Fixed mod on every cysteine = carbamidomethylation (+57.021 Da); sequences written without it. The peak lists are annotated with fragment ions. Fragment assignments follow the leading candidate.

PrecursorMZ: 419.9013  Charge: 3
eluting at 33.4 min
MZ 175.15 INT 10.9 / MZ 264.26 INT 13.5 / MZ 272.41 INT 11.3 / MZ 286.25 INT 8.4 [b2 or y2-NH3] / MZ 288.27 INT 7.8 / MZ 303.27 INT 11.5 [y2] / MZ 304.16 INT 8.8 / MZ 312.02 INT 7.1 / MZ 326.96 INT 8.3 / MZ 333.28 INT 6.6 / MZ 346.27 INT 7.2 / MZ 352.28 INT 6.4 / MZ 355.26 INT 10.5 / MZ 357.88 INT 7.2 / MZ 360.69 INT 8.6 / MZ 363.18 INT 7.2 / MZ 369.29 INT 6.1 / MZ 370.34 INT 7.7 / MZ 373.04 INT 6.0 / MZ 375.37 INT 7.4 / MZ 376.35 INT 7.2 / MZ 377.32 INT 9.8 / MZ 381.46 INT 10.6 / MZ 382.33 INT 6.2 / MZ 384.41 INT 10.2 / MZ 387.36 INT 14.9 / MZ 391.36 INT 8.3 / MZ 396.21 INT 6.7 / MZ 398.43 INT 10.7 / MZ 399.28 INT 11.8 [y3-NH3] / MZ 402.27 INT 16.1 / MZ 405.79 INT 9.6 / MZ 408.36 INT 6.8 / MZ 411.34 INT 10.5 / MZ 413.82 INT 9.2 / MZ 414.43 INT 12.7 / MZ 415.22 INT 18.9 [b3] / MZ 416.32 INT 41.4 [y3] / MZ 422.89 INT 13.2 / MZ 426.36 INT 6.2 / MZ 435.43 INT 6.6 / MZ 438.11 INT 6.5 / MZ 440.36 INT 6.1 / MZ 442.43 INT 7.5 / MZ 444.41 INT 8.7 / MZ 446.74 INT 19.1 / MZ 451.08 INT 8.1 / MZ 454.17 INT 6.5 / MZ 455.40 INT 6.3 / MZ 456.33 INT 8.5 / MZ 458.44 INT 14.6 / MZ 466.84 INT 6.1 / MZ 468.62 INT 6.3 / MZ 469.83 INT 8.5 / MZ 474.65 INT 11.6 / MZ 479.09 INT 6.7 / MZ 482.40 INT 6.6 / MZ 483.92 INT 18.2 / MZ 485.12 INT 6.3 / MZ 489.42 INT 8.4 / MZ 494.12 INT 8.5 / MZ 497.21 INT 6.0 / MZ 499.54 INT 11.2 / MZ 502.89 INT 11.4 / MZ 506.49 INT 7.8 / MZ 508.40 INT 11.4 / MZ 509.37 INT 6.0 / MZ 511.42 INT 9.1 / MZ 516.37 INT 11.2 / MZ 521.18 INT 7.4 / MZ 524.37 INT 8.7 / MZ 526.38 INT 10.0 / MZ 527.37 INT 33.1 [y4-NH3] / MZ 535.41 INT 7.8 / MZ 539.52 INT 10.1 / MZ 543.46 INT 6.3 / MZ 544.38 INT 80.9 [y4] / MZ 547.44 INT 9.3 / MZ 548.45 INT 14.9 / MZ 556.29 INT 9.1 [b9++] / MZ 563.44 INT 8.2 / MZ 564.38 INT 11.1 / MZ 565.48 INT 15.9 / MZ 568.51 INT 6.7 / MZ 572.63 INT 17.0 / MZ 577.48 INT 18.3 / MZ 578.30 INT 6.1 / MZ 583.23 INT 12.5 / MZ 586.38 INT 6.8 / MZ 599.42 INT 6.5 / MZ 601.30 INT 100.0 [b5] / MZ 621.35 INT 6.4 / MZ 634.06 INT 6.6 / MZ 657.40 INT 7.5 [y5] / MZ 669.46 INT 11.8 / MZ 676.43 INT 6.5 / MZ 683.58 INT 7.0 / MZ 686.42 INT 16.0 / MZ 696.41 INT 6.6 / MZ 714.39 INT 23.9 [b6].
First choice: REEEGIQLRK 0.50 / REEEGLQLRK 0.50
Leucine and isoleucine cannot be told apart here.
Precursor neutral mass: 1256.682 Da

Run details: The sample was taken from Pogona vitticeps. Proteolysis was carried out with trypsin. Analysis was carried out on Orbitrap Fusion Lumos. Fragment m/z values are accurate only to about 0.5.